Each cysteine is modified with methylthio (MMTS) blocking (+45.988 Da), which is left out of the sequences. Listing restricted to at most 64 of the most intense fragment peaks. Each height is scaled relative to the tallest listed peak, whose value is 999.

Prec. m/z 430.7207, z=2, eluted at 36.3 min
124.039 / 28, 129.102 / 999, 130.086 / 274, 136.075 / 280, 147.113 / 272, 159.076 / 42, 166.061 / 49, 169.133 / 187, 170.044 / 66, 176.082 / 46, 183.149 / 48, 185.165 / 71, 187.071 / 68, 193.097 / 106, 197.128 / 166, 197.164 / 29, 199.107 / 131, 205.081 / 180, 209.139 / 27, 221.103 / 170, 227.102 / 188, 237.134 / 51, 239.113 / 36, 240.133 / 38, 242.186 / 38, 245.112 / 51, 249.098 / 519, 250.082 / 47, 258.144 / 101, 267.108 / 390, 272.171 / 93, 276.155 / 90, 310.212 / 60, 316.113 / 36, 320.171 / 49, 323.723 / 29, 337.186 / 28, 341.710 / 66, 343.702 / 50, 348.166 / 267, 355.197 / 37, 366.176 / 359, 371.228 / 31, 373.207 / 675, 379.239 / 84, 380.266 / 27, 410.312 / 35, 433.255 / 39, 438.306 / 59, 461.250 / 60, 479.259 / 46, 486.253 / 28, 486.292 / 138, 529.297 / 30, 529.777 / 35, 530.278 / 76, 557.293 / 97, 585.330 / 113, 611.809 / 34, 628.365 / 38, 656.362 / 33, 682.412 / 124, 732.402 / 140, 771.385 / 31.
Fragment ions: 187.071 y2-18, 205.081 y2, 242.186 b2, 320.171 b6-17^2, 371.228 b3, 486.253 b4, 529.297 a5, 557.293 b5, 628.365 a6, 656.362 b6, 771.385 b7
ID: KIEDAVDA
Confidence in the match: moderate

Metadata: The sample under study is from Marchantia polymorpha. The enzyme used for digestion was trypsin. Spectra were acquired by HCD fragmentation; the instrument was Orbitrap Exploris 480.